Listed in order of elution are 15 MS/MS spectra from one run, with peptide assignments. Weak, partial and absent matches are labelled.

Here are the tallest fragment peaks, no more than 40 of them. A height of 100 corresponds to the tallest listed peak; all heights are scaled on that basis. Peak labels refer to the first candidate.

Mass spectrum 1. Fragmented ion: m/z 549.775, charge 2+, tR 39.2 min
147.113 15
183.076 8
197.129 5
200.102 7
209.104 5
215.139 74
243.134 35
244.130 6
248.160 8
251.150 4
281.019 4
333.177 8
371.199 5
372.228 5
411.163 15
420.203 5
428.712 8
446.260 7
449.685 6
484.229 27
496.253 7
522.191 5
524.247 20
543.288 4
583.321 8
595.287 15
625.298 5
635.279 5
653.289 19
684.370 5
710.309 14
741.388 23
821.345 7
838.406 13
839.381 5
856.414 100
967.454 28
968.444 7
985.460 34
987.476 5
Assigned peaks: none
Possible sequences: not identified

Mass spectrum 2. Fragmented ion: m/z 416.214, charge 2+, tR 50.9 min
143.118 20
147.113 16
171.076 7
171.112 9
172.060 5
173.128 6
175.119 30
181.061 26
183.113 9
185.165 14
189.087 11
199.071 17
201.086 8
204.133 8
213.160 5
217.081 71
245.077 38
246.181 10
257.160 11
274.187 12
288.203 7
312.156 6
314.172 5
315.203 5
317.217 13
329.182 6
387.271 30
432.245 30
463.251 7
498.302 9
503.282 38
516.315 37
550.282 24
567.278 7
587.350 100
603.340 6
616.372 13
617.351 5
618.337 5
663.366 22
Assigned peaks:
175.12,y1
185.17,internal IV-CO
201.09,internal EA
213.16,internal IV
217.08,a2
245.08,b2
257.16,y2-NH3
274.19,y2
314.17,internal AEI
387.27,y3
498.30,y4-H2O
516.32,y4
587.35,y5
Possible sequences:
* DEAEIVR (probable, 90%)

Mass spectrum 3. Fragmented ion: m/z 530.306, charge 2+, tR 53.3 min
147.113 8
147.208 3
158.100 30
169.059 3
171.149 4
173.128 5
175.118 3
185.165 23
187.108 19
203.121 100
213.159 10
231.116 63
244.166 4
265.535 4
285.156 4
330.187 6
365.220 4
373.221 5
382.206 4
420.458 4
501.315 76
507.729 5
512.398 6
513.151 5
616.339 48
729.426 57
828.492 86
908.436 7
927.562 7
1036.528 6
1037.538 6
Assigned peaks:
147.11,y1
185.17,internal VI-CO
203.12,a2
213.16,internal VI
231.12,b2
244.17,y2
330.19,b3
365.22,y6(2+)
501.32,y4
616.34,y5
729.43,y6
828.49,y7
927.56,y8
Possible sequences:
* MVVIDTRPK with an M+1 precursor (probable, 90%)

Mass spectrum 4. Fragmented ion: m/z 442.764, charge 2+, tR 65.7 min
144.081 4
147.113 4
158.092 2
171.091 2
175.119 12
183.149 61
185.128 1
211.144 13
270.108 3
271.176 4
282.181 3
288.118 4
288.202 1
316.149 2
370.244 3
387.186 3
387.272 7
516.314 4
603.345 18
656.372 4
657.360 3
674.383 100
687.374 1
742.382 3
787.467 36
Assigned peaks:
158.09,y1-NH3
175.12,y1
183.15,a2
185.13,internal IA
211.14,b2
270.11,internal ASE-H2O
271.18,y2-NH3
282.18,b3
288.12,internal ASE
288.20,y2
316.15,internal SEV
370.24,y3-NH3
387.19,internal ASEV
387.27,y3
516.31,y4
603.35,y5
656.37,y6-H2O
657.36,y6-NH3
674.38,y6
787.47,y7
Possible sequences:
* PIASEVLR (probable, 90%)

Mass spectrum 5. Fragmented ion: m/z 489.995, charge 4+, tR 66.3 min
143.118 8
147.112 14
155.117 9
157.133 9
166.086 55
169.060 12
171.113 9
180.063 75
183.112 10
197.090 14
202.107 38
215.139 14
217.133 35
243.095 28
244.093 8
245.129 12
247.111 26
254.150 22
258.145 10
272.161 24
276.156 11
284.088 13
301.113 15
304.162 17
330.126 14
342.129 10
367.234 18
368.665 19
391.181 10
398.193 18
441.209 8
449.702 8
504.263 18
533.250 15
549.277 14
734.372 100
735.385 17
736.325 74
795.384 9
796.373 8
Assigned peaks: none
Possible sequences: not identified

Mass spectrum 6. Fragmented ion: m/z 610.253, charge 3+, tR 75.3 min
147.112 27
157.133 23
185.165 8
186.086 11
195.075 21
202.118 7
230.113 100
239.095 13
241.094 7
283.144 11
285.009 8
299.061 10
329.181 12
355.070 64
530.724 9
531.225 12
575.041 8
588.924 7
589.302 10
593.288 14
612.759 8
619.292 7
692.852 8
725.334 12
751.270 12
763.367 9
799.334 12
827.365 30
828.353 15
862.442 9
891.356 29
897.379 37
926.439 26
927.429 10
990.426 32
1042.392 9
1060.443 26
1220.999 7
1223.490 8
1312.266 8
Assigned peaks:
147.11,y1
530.72,y8(2+)
725.33,y5
897.38,y7
1060.44,y8
1223.49,y9
Possible sequences:
* AGSNEFYYGDHDYYK (probable, 90%)

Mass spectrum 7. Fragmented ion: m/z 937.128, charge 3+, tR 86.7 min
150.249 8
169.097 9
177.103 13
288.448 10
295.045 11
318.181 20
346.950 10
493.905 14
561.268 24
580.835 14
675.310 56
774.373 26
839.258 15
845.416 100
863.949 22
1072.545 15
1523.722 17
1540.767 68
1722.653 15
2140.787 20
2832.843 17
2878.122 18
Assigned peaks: none
Possible sequences: unassigned

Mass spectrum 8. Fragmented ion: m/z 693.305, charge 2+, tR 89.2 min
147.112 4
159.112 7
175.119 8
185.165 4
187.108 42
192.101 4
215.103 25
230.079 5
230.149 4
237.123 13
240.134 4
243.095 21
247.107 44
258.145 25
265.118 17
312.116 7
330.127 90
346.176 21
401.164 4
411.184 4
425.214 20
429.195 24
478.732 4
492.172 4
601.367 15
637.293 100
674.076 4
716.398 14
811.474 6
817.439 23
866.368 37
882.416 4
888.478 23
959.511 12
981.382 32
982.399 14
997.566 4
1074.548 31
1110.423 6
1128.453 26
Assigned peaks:
175.12,y1
230.08,internal DGG
230.15,a3
240.13,b3-H2O
258.15,b3
425.21,y3
637.29,y5
866.37,y8
981.38,y9
1128.45,y10
Possible sequences:
* SGIFDGGDPDYSR (probable, 95%)

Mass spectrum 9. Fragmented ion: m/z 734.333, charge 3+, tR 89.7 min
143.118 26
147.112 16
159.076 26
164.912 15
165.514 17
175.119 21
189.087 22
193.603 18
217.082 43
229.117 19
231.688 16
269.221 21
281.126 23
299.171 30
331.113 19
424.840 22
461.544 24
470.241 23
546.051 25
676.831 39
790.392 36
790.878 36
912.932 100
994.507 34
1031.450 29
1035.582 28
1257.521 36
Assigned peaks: none
Possible sequences: unknown

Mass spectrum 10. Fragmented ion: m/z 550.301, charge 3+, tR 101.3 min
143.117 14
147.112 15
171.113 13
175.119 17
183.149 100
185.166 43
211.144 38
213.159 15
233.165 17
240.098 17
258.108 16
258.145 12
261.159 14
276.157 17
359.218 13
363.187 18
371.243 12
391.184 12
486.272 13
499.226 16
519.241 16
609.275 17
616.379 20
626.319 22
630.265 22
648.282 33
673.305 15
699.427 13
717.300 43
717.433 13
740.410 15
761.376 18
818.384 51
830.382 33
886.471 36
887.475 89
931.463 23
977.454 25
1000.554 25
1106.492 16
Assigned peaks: none
Possible sequences: not identified

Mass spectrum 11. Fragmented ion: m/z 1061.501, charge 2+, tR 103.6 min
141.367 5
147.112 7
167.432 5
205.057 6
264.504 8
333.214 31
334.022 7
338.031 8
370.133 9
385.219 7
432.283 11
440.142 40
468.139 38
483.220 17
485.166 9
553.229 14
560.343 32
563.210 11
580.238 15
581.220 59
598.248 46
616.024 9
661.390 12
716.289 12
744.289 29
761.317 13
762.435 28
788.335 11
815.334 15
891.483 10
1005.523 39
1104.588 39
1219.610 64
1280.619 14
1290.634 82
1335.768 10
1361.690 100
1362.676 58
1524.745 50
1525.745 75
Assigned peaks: none
Possible sequences: unidentified

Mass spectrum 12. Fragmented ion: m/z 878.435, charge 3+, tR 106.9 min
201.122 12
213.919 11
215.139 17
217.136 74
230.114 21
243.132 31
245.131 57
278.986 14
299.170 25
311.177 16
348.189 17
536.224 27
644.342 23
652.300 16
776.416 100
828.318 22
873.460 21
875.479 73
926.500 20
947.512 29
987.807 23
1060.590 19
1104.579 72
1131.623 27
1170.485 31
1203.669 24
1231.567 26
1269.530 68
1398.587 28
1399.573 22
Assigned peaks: none
Possible sequences: unidentified

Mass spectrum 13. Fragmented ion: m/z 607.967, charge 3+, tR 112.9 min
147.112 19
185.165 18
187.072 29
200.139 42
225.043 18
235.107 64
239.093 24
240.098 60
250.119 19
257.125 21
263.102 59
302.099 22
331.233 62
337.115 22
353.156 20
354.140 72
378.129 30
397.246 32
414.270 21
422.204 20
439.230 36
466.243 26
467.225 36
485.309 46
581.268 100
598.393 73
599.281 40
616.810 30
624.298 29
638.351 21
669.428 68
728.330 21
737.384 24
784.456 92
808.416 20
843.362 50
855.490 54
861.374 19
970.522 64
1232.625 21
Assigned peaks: none
Possible sequences: no confident match

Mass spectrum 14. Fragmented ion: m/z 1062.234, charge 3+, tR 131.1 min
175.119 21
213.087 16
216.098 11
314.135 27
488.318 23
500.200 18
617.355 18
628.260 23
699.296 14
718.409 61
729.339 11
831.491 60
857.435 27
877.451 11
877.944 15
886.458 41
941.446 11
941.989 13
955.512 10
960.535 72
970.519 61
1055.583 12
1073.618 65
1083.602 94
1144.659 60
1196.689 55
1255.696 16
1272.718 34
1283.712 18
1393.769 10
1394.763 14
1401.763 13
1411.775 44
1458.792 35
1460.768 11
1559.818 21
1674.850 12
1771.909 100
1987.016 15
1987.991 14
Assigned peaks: none
Possible sequences: unassigned

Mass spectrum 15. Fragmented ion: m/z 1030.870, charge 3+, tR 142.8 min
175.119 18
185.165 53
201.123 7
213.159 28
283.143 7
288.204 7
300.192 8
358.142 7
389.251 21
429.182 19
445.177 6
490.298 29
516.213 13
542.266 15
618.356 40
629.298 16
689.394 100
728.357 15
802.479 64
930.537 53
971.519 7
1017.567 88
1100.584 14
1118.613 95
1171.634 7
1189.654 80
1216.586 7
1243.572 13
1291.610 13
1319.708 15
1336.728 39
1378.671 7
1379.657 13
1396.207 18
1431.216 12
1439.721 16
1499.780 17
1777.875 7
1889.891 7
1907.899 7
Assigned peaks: none
Possible sequences: no reliable match

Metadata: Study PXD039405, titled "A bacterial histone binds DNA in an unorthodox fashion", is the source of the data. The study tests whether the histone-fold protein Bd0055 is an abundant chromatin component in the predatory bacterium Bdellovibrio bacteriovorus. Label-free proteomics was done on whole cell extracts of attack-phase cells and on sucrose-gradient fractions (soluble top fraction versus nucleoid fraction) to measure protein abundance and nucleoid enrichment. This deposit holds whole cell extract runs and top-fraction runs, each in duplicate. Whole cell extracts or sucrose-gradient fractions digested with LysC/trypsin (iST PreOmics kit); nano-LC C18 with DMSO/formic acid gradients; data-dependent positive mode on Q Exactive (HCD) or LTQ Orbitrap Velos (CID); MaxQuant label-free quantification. Recorded for this sample: organism: Bdellovibrio bacteriovorus; material: cells; extract: whole cell extract; method: Q Exactive, HCD, 120 min gradient. Proteins were subjected to digestion with trypsin. These are HCD spectra.